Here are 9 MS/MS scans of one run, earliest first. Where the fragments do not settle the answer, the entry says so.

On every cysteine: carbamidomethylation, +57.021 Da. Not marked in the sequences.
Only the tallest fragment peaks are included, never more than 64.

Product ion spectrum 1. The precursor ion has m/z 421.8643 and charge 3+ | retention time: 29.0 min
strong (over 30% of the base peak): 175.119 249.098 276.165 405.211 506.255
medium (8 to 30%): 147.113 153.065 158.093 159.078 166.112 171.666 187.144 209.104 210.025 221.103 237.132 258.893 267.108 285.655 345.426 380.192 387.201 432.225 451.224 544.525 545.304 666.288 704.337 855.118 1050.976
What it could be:
1. LEHAFCTETR (confidence 0.99)
Formula: C53H82N16O18S
Intensity explained: 65%
Source protein: Methylthioribose-1-phosphate isomerase (MRI1, Q9BV20)
Protein's organism: Homo sapiens
Measured neutral mass: 1262.571 Da
Peak assignments:
  158.093 y_1-NH3
  175.119 y_1
  209.104 HA internal
  249.098 EH-H2O internal
  267.108 EH internal
  276.165 y_2
  380.192 b_3
  387.201 y_3-H2O
  405.211 y_3
  451.224 b_4
  506.255 y_4
  666.288 y_5

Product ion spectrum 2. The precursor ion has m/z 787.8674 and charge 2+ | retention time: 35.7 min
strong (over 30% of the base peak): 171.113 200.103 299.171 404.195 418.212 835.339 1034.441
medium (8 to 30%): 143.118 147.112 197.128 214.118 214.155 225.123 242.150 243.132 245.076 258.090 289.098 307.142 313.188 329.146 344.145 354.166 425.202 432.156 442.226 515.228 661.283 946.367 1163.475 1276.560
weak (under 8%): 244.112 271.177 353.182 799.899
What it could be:
1. VAQLEAQCQE[+14.0157]PCK (confidence 0.80)
Measured neutral mass: 1573.720 Da
Peak assignments:
  143.118 a_2
  147.112 y_1
  171.113 b_2
  200.103 AQ internal
  214.155 QL-CO internal
  225.123 LE-H2O internal
  242.150 QL internal
  243.132 LE internal
  258.090 PC internal
  271.177 a_3
  289.098 QC internal
  299.171 b_3
  307.142 y_2
  313.188 AQL internal
  329.146 EAQ internal
  404.195 y_3
  432.156 CQE[+14.0157] internal
  442.226 AQLE internal
  835.339 y_6
  946.367 y_7-NH3
  1034.441 y_8
  1163.475 y_9
  1276.560 y_10

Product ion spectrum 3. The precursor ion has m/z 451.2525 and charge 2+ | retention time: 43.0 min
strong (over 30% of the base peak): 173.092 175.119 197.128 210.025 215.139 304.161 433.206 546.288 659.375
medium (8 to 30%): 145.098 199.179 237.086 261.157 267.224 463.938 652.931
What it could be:
1. EIIIEER (confidence 0.99)
Formula: C39H68N10O14
Intensity explained: 63%
Source protein: Methylthioribose-1-phosphate isomerase (MRI1, Q9BV20)
Protein's organism: Homo sapiens
Measured neutral mass: 900.490 Da
Peak assignments:
  175.119 y_1
  215.139 a_2
  304.161 y_2
  433.206 y_3
  546.288 y_4
  659.375 y_5

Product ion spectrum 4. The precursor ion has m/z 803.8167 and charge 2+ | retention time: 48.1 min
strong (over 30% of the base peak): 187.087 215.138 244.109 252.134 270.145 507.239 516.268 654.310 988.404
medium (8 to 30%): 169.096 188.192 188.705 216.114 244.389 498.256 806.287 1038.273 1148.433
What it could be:
1. GWNTCSSCFGDSTK (confidence 0.90)
Formula: C65H95N19O25S2
Intensity explained: 34%
Source protein: Methanethiol oxidase (SELENBP1, Q13228)
Protein's organism: Homo sapiens
Measured neutral mass: 1605.619 Da
Peak assignments:
  216.114 a_2
  244.109 b_2
  507.239 y_5
  654.310 y_6
  988.404 y_9
  1148.433 y_10

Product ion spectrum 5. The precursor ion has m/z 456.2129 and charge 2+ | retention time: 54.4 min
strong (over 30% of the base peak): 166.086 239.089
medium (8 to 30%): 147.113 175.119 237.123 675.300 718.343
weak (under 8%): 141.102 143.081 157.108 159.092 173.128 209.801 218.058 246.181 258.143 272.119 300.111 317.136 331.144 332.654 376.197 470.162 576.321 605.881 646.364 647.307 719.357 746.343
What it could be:
1. RCPFGGAF (confidence 0.45)
Measured neutral mass: 910.411 Da
Peak assignments:
  166.086 y_1
  237.123 y_2
  300.111 b_2-NH3
  317.136 b_2
  647.307 a_6
  675.300 b_6
  718.343 a_7
  746.343 b_7

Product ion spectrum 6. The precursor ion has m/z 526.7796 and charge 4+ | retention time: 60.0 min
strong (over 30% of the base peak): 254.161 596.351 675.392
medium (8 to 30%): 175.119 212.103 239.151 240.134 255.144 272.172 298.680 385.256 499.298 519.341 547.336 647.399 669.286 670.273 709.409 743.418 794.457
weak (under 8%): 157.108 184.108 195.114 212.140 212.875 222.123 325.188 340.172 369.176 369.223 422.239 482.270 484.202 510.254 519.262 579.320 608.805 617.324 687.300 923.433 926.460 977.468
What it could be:
1. QKEN[+0.9840]ADPRPPVQFPNLPR (confidence 0.95)
Formula: C93H146N28O28
Intensity explained: 88%
Source protein: Protein DDI1 homolog 2 (DDI2, Q5TDH0)
Protein's organism: Homo sapiens
Measured neutral mass: 2103.089 Da
Peak assignments:
  157.108 y_1-H2O
  175.119 y_1
  184.108 PN-CO internal
  195.114 PP internal
  212.103 PN internal
  239.151 b_2-H2O
  240.134 b_2-NH3
  254.161 y_2-H2O
  255.144 y_2-NH3
  272.172 y_2
  298.680 y_5^2
  325.188 PVQ internal
  369.176 b_3-NH3
  385.256 y_3
  422.239 PPVQ internal
  482.270 y_4-NH3
  484.202 b_4-NH3
  499.298 y_4
  510.254 b_9-H2O^2
  519.262 b_9^2
  547.336 PRPPV internal
  579.320 y_5-NH3
  596.351 y_5
  608.805 b_11-NH3^2
  617.324 b_11^2
  669.286 b_6-H2O
  670.273 b_6-NH3
  675.392 PRPPVQ internal
  687.300 b_6
  709.409 y_12^2
  743.418 y_6
  923.433 b_8-NH3

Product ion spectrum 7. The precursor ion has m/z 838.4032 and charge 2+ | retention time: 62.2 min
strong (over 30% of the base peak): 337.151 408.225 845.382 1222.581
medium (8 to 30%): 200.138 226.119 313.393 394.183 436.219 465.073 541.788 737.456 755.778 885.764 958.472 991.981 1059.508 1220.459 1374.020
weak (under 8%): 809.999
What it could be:
1. EPQVYTLPPSREEM (confidence 0.90)
Formula: C73H114N18O25S
Intensity explained: 67%
Measured neutral mass: 1674.792 Da
Peak assignments:
  226.119 PQ internal
  337.151 b_3-H2O
  436.219 b_4-H2O
  845.382 y_7
  958.472 y_8
  1059.508 y_9
  1222.581 y_10

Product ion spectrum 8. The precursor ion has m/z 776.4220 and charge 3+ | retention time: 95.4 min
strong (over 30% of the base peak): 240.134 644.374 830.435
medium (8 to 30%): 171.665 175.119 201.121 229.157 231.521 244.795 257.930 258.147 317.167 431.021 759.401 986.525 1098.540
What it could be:
1. GTVLLDLQETSLAGVAN[+0.9840]QLLDR (confidence 0.90)
Formula: C100H171N27O36
Intensity explained: 73%
Source protein: Band 3 anion transport protein (SLC4A1, P02730)
Protein's organism: Homo sapiens
Measured neutral mass: 2326.244 Da
Peak assignments:
  175.119 y_1
  240.134 b_3-H2O
  258.147 b_3
  644.374 y_5
  759.401 y_6
  830.435 y_7
  986.525 y_9

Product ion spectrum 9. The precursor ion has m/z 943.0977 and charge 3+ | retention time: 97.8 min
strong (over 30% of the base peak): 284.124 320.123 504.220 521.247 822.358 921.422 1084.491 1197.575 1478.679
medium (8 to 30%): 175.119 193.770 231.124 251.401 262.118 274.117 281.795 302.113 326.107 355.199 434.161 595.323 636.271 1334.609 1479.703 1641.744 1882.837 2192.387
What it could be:
1. DGFNPADVEAGLYGSHLYVWDW[+31.9898]QR (confidence 0.85)
Formula: C129H175N33O40
Intensity explained: 81%
Source protein: Methanethiol oxidase (SELENBP1, Q13228)
Protein's organism: Homo sapiens
Measured neutral mass: 2826.271 Da
Peak assignments:
  175.119 y_1
  262.118 FN internal
  284.124 PAD internal
  302.113 b_3-H2O
  320.123 b_3
  434.161 b_4
  504.220 y_3-NH3
  521.247 y_3
  636.271 y_4
  822.358 y_5
  921.422 y_6
  1084.491 y_7
  1197.575 y_8
  1334.609 y_9
  1478.679 y_11
  1641.744 y_12

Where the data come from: The sample was prepared from Homo sapiens. The digestion used trypsin. Mass spectrometer: Q Exactive. Fragmentation method: HCD.